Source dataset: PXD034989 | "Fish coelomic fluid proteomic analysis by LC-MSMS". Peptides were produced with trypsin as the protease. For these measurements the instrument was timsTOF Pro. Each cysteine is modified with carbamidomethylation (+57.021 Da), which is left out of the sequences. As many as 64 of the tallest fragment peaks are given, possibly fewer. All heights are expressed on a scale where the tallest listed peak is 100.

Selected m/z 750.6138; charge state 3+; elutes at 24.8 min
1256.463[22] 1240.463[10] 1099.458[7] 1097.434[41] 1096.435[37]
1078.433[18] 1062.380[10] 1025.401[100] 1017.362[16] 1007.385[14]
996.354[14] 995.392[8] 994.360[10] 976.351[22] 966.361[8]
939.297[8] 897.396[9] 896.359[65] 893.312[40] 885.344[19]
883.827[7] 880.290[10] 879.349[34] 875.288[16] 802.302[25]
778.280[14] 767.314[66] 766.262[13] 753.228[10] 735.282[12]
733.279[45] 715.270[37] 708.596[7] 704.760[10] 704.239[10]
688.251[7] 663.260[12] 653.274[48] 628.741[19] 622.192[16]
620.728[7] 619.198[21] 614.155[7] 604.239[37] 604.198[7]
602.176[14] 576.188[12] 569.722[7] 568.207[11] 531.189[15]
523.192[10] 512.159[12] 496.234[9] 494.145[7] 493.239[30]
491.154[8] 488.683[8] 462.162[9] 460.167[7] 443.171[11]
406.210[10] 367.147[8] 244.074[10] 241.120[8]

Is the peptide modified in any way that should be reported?
None.

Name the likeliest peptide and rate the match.
1) LCTNDECTCAEENCSMQK - high, 99%

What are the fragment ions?
  406.21 y3
  460.17 internal TNDE
  462.16 internal TCAE
  491.15 internal CTND
  493.24 y4
  604.24 b5
  628.74 y10(2+)
  653.27 y5
  715.27 b6-H2O
  733.28 b6
  767.31 y6
  875.29 b7-H2O
  893.31 b7
  896.36 y7
  966.36 a8
  976.35 b8-H2O
  994.36 b8
  1007.39 y8-H2O
  1025.40 y8
  1078.43 y9-H2O
  1096.44 y9
  1097.43 y9 13C
  1256.46 y10

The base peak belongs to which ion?
The identity of the m/z 1025.401 peak is y8: the last 8 residues (EENCSMQK), charge 1+.

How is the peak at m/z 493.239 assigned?
The peak at m/z 493.239 is y4: the last 4 residues (SMQK), charge 1+.